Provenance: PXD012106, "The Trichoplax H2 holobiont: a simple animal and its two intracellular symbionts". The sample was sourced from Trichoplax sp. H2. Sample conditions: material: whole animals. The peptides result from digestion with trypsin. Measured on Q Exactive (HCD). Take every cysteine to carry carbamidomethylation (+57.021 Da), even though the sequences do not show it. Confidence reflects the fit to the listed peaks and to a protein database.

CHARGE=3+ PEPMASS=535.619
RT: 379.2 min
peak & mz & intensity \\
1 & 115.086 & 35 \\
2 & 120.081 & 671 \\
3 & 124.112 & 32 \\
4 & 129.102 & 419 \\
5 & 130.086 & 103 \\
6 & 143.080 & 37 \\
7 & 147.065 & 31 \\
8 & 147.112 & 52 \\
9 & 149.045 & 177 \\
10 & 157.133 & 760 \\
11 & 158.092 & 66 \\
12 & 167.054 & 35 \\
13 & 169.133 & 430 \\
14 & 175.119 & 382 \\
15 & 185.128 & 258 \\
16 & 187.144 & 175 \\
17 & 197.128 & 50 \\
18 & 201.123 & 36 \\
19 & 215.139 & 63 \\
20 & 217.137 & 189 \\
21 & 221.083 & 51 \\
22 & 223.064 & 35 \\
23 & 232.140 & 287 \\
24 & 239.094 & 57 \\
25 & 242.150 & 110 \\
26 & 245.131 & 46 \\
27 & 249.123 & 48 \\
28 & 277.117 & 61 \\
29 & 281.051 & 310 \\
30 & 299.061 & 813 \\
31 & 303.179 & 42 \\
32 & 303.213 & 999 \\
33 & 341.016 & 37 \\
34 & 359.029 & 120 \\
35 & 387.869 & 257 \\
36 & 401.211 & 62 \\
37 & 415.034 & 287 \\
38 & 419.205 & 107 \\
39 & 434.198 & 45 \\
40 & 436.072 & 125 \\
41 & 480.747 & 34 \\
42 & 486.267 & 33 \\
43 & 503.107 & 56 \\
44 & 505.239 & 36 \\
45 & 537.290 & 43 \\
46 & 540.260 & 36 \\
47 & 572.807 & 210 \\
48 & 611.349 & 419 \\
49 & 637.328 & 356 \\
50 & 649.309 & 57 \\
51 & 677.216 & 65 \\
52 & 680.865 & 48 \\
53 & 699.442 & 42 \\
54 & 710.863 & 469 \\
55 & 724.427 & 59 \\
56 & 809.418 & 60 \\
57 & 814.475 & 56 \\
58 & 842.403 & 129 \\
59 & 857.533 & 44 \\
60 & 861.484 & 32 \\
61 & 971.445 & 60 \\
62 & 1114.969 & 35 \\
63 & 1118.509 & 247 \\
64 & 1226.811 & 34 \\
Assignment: ALFEAIEREQDKR (99%)
Backbone bonds with an ion: 7 of 12
Ions assigned: 120.081 -> immonium F, 157.133 -> a2, 158.092 -> y1-17, 175.119 -> y1, 185.128 -> b2, 249.123 -> FE-28 internal, 277.117 -> FE internal, 303.213 -> y2, 401.211 -> y3-17, 480.747 -> y7^2+, 537.290 -> y8^2+, 572.807 -> y9^2+, 637.328 -> y10^2+, 710.863 -> y11^2+